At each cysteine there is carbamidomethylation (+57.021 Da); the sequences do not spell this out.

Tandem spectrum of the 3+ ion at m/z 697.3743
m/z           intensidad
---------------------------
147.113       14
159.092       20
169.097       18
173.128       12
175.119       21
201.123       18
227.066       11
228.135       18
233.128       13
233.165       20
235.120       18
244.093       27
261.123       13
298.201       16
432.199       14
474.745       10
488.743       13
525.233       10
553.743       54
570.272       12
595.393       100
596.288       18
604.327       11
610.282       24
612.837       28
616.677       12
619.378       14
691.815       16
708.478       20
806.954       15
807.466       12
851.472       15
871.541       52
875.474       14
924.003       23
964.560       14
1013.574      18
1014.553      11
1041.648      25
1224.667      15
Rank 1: DQPHWTFHGIYLPPLLR
Confidence: 0.99
Molecular formula: C101H144N26O23
Theoretical neutral mass: 2089.0898 Da
Bond coverage: 8 of 16
Residues the ladder does not order: D1-Q2, P3-H4, W5-H8, P13-L16
Fragment assignments:
y1	175.119
y5	595.393
y5++	298.201
y6	708.478
y7	871.541
y9	1041.648
y13++	806.954
y15++	924.003
b2	244.093
b8++	525.233
b9++	553.743
b10++	610.282
b11++	691.815
b2-NH3	227.066
internal PH	235.120
immonium W	159.092

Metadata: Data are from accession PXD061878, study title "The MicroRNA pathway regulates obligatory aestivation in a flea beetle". Sample organism: Psylliodes chrysocephalus. The sample: material: whole body, adult females (pool of 4). Protein digestion was performed with trypsin. The mass spectrometer used was Q Exactive, with HCD as the fragmentation method.